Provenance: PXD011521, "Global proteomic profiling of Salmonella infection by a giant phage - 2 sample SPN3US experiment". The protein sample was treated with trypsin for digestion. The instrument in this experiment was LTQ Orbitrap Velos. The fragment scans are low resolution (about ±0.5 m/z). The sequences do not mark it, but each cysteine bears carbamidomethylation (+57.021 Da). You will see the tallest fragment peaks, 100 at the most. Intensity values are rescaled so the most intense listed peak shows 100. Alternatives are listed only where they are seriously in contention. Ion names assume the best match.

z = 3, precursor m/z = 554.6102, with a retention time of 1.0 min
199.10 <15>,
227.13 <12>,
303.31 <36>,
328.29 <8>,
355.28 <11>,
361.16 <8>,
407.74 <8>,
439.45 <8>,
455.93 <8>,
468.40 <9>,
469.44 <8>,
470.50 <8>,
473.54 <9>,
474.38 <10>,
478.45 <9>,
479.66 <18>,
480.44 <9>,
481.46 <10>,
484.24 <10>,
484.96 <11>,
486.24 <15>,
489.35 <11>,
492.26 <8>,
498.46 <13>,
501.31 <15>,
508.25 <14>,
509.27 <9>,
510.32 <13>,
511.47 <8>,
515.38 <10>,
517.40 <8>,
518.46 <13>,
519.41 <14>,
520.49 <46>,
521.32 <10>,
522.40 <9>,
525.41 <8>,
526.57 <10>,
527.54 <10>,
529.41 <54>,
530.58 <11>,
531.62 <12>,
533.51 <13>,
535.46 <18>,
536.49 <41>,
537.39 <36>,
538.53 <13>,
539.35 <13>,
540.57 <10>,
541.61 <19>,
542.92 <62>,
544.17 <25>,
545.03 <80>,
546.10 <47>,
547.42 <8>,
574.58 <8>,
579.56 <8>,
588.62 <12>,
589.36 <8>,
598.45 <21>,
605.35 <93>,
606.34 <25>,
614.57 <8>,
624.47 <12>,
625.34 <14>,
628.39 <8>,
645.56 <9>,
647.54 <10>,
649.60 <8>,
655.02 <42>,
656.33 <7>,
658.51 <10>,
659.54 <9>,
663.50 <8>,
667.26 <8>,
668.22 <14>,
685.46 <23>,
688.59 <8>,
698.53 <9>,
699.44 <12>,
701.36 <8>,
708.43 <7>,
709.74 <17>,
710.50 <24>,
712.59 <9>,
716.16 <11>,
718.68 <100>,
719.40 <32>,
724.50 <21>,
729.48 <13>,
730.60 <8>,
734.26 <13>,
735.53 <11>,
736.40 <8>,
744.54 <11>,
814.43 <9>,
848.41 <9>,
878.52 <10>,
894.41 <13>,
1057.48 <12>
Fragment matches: y2+ +WR (361.16) | y3+ +F (508.25) | y4+ +P (605.35) | y4++ (303.31) | y5+ +E (734.26) | y6+ +N (848.41) | y7++ +E (489.35) | y10++ +AAQ (624.47) | y12++ +TS (718.68) | b2+ +LL (227.13) | b3+ +T (328.29) | b5+ +SA (486.24) | b7+ +AQ (685.46) | b8+ +E (814.43) | b8++ (407.74) | b10+ +NE (1057.48) | b10++ (529.41) | b13++ +PFW (744.54) | b6-H2O+ (539.35) | b9-H2O++ (455.93) | b10-H2O++ (520.49) | y4+ isotope (606.34)
Leading candidate: LLTSAAQENEPFWR 99%
Elemental formula: C75H112N20O23 | Error: -7.3 ppm | Share of listed intensity explained: 32% | Observed mass: 1660.809 Da